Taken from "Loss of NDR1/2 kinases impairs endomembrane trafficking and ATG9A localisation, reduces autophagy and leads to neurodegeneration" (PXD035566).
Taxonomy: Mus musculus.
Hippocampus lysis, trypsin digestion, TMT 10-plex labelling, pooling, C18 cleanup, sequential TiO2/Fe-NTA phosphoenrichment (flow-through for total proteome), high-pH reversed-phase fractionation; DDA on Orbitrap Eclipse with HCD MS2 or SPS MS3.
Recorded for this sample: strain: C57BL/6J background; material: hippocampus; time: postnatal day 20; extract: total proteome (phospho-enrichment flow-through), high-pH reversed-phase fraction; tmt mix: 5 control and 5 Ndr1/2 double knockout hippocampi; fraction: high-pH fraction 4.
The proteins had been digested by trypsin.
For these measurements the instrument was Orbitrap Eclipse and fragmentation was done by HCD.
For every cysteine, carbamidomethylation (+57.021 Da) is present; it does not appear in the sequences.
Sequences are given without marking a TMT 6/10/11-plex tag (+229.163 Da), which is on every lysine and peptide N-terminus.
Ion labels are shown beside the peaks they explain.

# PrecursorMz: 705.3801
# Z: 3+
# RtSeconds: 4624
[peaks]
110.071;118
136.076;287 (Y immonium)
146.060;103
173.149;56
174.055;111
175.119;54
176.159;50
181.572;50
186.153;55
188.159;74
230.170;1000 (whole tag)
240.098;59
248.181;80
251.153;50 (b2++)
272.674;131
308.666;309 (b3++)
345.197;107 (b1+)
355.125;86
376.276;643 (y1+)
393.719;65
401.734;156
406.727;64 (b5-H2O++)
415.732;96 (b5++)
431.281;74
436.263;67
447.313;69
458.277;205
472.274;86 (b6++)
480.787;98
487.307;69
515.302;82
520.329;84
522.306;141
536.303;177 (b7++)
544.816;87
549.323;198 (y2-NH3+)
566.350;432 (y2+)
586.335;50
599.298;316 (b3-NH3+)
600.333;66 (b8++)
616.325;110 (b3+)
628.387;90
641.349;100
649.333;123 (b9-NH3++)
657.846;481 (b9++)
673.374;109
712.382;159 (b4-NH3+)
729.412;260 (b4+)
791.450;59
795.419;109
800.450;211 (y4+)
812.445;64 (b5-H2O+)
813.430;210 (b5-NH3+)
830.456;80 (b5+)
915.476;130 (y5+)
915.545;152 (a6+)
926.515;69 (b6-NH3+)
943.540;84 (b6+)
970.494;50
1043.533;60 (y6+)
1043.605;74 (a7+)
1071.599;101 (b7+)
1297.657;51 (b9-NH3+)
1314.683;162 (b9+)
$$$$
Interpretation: DRDITLQQDAYW[Trp->Kynurenin]K
Conf.: 90%
Intensity explained: 70% | Cleavages seen: 11 of 12 | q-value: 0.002 | Protein: Microtubule-associated protein 1A (Map1a, Q9QYR6) | Protein positions: 1658-1670 | Precursor neutral mass: 2113.118 Da | Stretches of unproven order: A10-Y11